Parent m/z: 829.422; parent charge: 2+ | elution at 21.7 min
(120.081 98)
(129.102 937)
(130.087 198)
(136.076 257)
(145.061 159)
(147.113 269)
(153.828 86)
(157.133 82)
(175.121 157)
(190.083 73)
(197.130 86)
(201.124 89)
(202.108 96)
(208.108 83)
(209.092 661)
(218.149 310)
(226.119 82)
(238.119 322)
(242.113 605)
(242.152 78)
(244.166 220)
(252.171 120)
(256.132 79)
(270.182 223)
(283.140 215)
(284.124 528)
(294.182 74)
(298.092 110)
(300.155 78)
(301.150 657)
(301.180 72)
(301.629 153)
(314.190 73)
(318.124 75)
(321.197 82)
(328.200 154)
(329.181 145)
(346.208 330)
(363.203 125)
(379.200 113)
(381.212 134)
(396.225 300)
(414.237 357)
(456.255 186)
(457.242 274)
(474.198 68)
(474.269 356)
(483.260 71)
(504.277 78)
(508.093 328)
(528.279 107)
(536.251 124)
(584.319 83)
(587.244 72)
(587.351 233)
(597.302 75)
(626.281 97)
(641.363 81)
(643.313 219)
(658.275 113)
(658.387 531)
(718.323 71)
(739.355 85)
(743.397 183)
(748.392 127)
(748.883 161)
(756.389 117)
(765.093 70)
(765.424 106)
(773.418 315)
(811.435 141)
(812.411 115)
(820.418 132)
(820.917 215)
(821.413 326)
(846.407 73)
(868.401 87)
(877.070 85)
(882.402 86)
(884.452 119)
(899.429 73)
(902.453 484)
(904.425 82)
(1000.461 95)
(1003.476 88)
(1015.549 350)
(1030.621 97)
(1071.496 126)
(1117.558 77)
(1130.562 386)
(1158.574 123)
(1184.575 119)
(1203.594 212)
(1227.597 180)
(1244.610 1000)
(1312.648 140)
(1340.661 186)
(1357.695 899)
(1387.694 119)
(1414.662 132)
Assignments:
  1244.610 y11
  129.102 y1-H2O
  1357.695 y12
  301.150 b2
  658.387 y6
  284.124 b2-NH3
  902.453 y8
  1130.562 y10
  414.237 b3
  474.269 y4
  1015.549 y9
  346.208 y3
  821.413 prec-NH3 2+ iso1
  773.418 y7
  218.149 y2
  396.225 b3-H2O
  457.242 y4-NH3
  147.113 y1
  587.351 y5
  643.313 b5
  820.917 prec-NH3 2+
  283.140 b2-H2O
  130.087 y1-NH3
  456.255 y4-H2O
  1340.661 y12-NH3
  1227.597 y11-NH3
  328.200 y3-H2O
  329.181 y3-NH3
  1312.648 b11
  820.418 prec-H2O 2+
  1071.496 b9
  536.251 b9 2+
  884.452 y8-H2O
  1184.575 b10
  756.389 b6
  528.279 b4
  626.281 b5-NH3
  1000.461 b8
  201.124 y2-NH3
  868.401 b7-NH3
  739.355 b6-NH3
  641.363 y6-NH3
  242.152 internal-LQ
  300.155 internal-DAL
Suggested sequence: NK(cm)LNDLEDALQQAK
Chance of being right: 60%
Observed mass: 1656.829 Da

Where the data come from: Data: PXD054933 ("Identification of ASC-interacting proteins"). Species: Mus musculus. Immunoprecipitation-mass spectrometry with an anti-ASC antibody was used to find proteins that interact with ASC during NLRP3 inflammasome stimulation. Wild-type and Asc knockout mouse bone marrow-derived macrophages were stimulated with LPS and ATP. The knockout IP serves as the background control. The sample: material: bone marrow-derived macrophages; genotype: Asc knockout; treatment: LPS plus ATP; dose: LPS 500 ng/mL, ATP 5 mM; extract: anti-ASC immunoprecipitation. The protease here was trypsin. Spectra were acquired by HCD fragmentation; the instrument was Q Exactive HF.